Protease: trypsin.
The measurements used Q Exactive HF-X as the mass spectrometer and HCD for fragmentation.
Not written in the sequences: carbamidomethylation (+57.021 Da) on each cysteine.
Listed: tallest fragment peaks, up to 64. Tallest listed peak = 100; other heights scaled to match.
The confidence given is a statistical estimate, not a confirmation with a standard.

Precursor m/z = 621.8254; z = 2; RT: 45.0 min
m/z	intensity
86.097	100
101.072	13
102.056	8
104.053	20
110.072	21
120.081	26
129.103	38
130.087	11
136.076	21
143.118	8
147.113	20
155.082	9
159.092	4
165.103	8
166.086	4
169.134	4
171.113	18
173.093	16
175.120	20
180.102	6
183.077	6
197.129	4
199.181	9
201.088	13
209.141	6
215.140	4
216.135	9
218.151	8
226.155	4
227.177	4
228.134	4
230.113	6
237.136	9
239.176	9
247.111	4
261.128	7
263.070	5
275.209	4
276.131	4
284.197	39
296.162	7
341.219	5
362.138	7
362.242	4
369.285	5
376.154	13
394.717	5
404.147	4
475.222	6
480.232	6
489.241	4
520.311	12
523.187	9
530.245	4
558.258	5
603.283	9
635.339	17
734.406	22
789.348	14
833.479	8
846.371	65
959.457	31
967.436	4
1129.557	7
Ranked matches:
1. IGILGGENAQDR, confident
Modifications: none
Chemical formula: C51H87N17O19
Calculated monoisotopic mass: 1241.6364 Da
Precursor mass error: -0.1 ppm
Bond coverage: 8 of 11
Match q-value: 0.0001
Measured neutral mass: 1241.636 Da
Fragment assignments:
86.097	100	Imm-L/I
101.072	13	Imm-Q
102.056	8	Imm-E
104.053	20	unassigned
110.072	21	unassigned
120.081	26	unassigned
129.103	38	unassigned
130.087	11	unassigned
136.076	21	unassigned
143.118	8	a2
147.113	20	unassigned
155.082	9	unassigned
159.092	4	unassigned
165.103	8	unassigned
166.086	4	unassigned
169.134	4	unassigned
171.113	18	b2
173.093	16	unassigned
175.120	20	y1
180.102	6	unassigned
183.077	6	unassigned
197.129	4	unassigned
199.181	9	unassigned
201.088	13	unassigned
209.141	6	unassigned
215.140	4	unassigned
216.135	9	unassigned
218.151	8	unassigned
226.155	4	unassigned
227.177	4	unassigned
228.134	4	internal LGG
230.113	6	unassigned
237.136	9	unassigned
239.176	9	unassigned
247.111	4	unassigned
261.128	7	unassigned
263.070	5	unassigned
275.209	4	unassigned
276.131	4	unassigned
284.197	39	b3
296.162	7	unassigned
341.219	5	internal GILG
362.138	7	unassigned
362.242	4	unassigned
369.285	5	unassigned
376.154	13	unassigned
394.717	5	unassigned
404.147	4	unassigned
475.222	6	unassigned
480.232	6	y9++
489.241	4	y4
520.311	12	unassigned
523.187	9	unassigned
530.245	4	unassigned
558.258	5	unassigned
603.283	9	y5
635.339	17	unassigned
734.406	22	unassigned
789.348	14	y7
833.479	8	unassigned
846.371	65	y8
959.457	31	y9
967.436	4	unassigned
1129.557	7	y11
Looks chimeric with: EALM[+15.9949]TTVHAM[+15.9949]TATQMVVDGTSKK, charge 4, m/z 621.30; its peaks: 147.113 is y1; 201.088 is b2; 275.209 is y2; 362.242 is y3; 520.311 is y5; 635.339 is y6; 734.406 is y7; 833.479 is y8